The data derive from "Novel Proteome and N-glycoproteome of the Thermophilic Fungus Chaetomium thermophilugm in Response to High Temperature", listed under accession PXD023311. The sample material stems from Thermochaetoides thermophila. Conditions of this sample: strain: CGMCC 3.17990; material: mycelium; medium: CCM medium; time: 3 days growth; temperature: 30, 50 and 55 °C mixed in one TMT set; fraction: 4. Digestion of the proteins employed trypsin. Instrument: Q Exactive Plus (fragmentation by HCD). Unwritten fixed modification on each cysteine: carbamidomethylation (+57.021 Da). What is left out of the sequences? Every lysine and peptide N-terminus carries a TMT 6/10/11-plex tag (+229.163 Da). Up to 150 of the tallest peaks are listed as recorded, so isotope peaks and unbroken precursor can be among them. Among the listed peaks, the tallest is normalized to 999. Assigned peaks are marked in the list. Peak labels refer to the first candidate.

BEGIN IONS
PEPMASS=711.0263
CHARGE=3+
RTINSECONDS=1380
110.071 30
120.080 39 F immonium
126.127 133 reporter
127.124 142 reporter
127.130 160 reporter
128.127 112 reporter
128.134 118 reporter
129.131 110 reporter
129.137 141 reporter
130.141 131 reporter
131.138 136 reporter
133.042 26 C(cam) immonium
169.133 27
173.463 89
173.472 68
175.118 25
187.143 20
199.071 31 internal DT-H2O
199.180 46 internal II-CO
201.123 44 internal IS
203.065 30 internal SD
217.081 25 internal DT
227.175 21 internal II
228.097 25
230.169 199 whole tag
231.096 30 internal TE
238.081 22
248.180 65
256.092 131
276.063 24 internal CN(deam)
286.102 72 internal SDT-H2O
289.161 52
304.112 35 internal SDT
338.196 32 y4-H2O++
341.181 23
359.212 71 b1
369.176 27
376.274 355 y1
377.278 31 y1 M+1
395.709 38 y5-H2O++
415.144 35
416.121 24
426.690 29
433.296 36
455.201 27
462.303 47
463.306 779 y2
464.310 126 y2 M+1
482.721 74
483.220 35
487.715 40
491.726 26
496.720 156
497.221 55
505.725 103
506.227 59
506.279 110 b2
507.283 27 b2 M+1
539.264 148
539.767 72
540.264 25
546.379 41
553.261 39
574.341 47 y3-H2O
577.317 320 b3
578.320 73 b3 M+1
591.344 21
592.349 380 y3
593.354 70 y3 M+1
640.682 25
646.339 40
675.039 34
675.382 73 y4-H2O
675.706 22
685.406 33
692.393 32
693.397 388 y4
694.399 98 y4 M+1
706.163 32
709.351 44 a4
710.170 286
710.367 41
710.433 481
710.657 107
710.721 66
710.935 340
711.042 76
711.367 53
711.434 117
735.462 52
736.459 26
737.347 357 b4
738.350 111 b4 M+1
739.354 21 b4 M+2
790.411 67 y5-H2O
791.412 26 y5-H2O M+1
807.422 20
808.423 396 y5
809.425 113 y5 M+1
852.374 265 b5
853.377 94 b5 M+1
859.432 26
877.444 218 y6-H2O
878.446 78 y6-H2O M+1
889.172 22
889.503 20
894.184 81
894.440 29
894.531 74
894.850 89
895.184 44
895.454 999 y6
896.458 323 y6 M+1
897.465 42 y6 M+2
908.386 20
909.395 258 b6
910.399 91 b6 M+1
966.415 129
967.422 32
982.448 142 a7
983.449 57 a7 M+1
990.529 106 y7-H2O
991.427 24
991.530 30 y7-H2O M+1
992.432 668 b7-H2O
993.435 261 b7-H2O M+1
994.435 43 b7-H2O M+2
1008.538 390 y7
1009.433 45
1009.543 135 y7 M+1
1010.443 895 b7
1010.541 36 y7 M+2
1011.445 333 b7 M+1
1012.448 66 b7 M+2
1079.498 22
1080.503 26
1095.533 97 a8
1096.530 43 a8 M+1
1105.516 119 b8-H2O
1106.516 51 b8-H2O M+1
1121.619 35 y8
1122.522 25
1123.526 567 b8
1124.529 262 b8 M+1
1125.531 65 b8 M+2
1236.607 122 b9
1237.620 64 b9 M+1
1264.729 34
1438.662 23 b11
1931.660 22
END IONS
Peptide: EFACN(deam)GTIISDTESK
Posterior probability: 0.99
Theoretical neutral mass: 2130.0556 Da
Share of listed intensity explained: 75%
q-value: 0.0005
Protein's organism: Chaetomium thermophilum
Neutral mass: 2130.057 Da